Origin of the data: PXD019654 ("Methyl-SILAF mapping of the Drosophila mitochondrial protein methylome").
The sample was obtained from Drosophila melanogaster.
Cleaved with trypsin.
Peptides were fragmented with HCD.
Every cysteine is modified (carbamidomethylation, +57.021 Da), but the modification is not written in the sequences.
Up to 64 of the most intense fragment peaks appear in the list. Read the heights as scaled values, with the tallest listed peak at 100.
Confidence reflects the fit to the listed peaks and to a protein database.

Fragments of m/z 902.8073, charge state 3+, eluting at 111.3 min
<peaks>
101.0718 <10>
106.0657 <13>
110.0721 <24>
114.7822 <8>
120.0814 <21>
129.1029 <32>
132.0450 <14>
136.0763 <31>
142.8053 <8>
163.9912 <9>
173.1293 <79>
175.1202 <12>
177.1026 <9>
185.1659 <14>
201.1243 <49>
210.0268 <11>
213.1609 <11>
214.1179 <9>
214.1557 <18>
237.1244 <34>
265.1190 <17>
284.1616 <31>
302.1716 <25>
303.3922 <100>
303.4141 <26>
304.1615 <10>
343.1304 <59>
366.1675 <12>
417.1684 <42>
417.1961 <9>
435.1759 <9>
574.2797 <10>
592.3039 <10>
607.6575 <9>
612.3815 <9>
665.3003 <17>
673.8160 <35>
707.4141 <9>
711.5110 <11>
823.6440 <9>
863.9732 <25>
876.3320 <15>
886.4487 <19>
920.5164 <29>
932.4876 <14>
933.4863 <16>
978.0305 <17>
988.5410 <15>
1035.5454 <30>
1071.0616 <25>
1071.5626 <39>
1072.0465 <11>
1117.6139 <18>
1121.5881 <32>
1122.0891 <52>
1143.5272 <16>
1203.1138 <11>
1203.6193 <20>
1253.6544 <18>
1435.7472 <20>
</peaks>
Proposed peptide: TVTYTADDINGFNAVVQREPVVAAR 90%
Mods: none
Molecular formula: C118H188N34O39
Theoretical neutral mass: 2705.3773 Da
Precursor mass error: +8.4 ppm
Bond coverage: 10 of 24
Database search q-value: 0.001
Source protein: Cuticular protein 31A (Cpr31A, Q8IPD5)
Location: 176-200
Organism: Drosophila melanogaster
Observed mass: 2705.400 Da
Residues the ladder does not order: T1-V2, N10-E19, P20-A24
Labelled peaks: 173.1293 a2+; 1122.0891 y21++ M+1; 201.1243 b2+; 1071.5626 y20++ M+1; 1121.5881 y21++; 136.0763 immonium Y; 284.1616 b3-H2O+; 1035.5454 y19++; 920.5164 y17++; 1071.0616 y20++; 863.9732 y16++; 302.1716 b3+; 120.0814 immonium F; 1203.6193 y22++ M+1; 1253.6544 y23++; 978.0305 y18++; 366.1675 internal TYT; 175.1202 y1+; 1203.1138 y22++; 101.0718 immonium Q; 612.3815 y6+